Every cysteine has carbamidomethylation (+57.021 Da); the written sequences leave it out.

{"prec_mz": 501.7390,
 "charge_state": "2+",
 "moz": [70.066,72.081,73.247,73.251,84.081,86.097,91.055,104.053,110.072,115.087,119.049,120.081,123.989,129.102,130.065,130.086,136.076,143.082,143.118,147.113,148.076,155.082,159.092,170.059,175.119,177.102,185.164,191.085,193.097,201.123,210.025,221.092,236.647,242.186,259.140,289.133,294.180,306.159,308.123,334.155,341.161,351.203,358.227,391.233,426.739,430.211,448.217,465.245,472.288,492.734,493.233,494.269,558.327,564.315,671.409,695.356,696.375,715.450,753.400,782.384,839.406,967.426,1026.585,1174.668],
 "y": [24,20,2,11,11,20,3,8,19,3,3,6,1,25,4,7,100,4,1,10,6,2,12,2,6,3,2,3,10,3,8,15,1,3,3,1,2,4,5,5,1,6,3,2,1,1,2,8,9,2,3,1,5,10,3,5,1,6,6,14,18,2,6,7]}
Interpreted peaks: 136.076 immonium Y | 129.102 y1-H2O | 72.081 immonium V | 839.406 y8 | 221.092 b2 | 782.384 y7 | 84.081 immonium K-NH3 | 147.113 y1 | 193.097 a2 | 564.315 y5 | 465.245 y4 | 104.053 immonium M | 130.086 y1-NH3 | 351.203 y3 | 120.081 immonium F | 695.356 y6 | 308.123 b3 | 492.734 p-H2O++ | 294.180 y2 | 448.217 y4-NH3
Sequences that fit:
* YGSMVNGFK, probability 0.99
Mass error: -0.6 ppm
Backbone bonds with an ion: 8 of 8
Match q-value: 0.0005
From protein: Phosphate carrier protein, mitochondrial (NEMVEDRAFT_v1g194342, A7SWV8)
Residues: 90-98
Taxon: Nematostella vectensis

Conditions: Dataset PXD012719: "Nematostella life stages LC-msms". Derived from Nematostella vectensis. Enzyme used for proteolysis: trypsin. The peptides were measured on Q Exactive. These are deconvoluted peaks, so an ion of higher charge, the precursor included, can appear at its 1+ m/z.